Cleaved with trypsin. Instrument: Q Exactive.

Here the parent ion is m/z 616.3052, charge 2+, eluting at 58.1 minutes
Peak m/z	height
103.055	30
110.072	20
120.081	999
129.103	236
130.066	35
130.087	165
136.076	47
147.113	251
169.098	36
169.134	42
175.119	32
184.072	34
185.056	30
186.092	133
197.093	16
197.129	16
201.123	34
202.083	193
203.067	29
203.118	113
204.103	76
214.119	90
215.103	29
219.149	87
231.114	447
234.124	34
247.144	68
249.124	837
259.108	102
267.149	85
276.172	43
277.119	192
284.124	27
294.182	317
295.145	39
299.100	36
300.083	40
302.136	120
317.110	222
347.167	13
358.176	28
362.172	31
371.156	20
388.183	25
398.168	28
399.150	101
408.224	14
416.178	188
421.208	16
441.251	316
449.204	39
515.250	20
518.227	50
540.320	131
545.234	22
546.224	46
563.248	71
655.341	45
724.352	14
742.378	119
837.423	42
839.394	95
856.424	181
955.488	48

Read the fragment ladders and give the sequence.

The precursor is at m/z 616.3052, its charge is 2+, and its neutral mass is 1230.596 Da.

y ladder, starting at 19.018 for water plus a proton, read from the C-terminus:
y1 147.113: +128.095 = K
y2 294.182: +147.069 = F
y3 441.251: +147.069 = F
y4 540.320: +99.069 = V
y5 655.341: +115.021 = D
y6 742.378: +87.037 = S
y7 856.424: +114.046 = N
y8 955.488: +99.064 = V
Going from the last y ion to the whole peptide (MH+): 276.12 = a gap consistent with E + F

These steps get as far as [276.12 Da]VNSDVFFK, leaving the gaps open.

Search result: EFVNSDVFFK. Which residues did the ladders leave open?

276.12 = EF (calculated 276.111)
The whole peptide comes to 1230.592 Da, against 1230.596 measured.

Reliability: very strong, 99%
Matched peaks: 120.081 (imm F) | 129.103 (y1-H2O) | 130.087 (y1-NH3) | 147.113 (y1) | 184.072 (int(NS-H2O)) | 185.056 (int(SD-H2O)) | 202.083 (int(NS)) | 203.067 (int(SD)) | 214.119 (int(VN)) | 215.103 (int(DV)) | 219.149 (int(FV-CO)) | 247.144 (int(FV)) | 249.124 (a2) | 259.108 (b2-H2O) | 267.149 (int(FF-CO)) | 276.172 (y2-H2O) | 277.119 (b2) | 284.124 (int(SDV-H2O)) | 294.182 (y2) | 295.145 (int(FF)) | 299.100 (int(NSD-H2O)) | 302.136 (int(SDV)) | 317.110 (int(NSD)) | 358.176 (b3-H2O) | 362.172 (int(DVF)) | 416.178 (int(VNSD)) | 441.251 (y3) | 449.204 (int(SDVF)) | 540.320 (y4) | 655.341 (y5) | 742.378 (y6) | 839.394 (y7-NH3) | 856.424 (y7) | 955.488 (y8)